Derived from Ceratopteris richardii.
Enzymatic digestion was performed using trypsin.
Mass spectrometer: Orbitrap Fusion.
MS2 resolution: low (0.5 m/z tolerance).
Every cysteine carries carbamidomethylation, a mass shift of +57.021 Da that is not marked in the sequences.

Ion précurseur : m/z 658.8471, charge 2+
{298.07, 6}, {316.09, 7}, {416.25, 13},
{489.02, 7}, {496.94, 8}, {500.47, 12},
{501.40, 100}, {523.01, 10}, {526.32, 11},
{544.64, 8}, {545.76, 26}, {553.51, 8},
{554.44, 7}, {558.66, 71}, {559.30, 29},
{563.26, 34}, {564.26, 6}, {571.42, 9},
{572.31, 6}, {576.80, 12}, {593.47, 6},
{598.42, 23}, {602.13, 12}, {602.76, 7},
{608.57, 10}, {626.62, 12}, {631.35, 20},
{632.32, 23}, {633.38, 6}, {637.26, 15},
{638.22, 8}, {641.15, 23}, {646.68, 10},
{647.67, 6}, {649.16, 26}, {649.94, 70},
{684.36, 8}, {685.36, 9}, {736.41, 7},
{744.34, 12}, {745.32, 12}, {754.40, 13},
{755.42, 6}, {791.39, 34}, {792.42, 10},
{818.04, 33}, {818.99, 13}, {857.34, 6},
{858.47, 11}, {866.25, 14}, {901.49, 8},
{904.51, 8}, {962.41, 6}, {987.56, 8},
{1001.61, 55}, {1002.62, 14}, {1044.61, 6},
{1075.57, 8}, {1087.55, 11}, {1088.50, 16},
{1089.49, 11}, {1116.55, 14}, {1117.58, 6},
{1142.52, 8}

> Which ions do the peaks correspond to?
501.40 is y9^2+ | 558.66 is y10^2+ | 649.94 is prec-H2O^2+ | 1001.61 is y9 | 791.39 is y7 | 563.26 is y5 | 637.26 is b6-H2O | 1116.55 is y10 | 1002.62 is y9 isotope | 416.25 is y4 | 754.40 is b7 | 526.32 is b5 | 792.42 is y7 isotope | 1142.52 is b11 | 638.22 is b6-H2O isotope | 901.49 is b8 | 904.51 is y8 | 736.41 is b7-H2O | 316.09 is b3 | 298.07 is b3-H2O | 755.42 is b7 isotope | 564.26 is y5 isotope | 593.47 is y11-H2O^2+ | 1117.58 is y10 isotope

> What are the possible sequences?
LSDPIEVM(ox)GALR 99%

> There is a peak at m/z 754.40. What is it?
The peak at m/z 754.40 belongs to b7, i.e. the first 7 residues (LSDPIEV), charge 1+.

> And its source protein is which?
hydroxyacylglutathione hydrolase (KP509_19G014400, A0A8T2SK76), residues 239 to 250.

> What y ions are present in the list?
y4, y5, y7, y8, y9 and y10.

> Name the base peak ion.
The annotation at m/z 501.40 is y9^2+, which stands for the last 9 residues (PIEVMGALR), charge 2+.